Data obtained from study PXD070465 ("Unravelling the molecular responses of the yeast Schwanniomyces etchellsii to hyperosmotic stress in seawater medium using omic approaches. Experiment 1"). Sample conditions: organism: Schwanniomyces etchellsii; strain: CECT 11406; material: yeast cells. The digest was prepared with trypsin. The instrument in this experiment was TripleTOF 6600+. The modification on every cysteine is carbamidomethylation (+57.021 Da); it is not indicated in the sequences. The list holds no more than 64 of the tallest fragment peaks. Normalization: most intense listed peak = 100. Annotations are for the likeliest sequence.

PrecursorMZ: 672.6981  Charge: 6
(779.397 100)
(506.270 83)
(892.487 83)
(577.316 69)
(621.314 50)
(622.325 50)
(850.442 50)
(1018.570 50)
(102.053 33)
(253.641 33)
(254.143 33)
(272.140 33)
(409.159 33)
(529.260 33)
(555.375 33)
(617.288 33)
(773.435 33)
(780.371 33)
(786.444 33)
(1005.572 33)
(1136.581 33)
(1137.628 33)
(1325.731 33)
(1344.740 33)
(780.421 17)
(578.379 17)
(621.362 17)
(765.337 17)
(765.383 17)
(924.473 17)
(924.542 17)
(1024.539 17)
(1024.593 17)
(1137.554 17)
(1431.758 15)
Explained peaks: 506.27 y4, 253.64 y4(2+), 577.32 y5, 1344.74 y25(2+), 850.44 b15(2+), 1137.55 b21(2+), 786.44 y7-17
Best hit: [Gln->pyro-Glu]-QKKPIHAEPPSFVEQSTSAEVLETGIKVVDLLAPYAR, 0.60; something unlisted, 0.40
Measured neutral mass: 4030.145 Da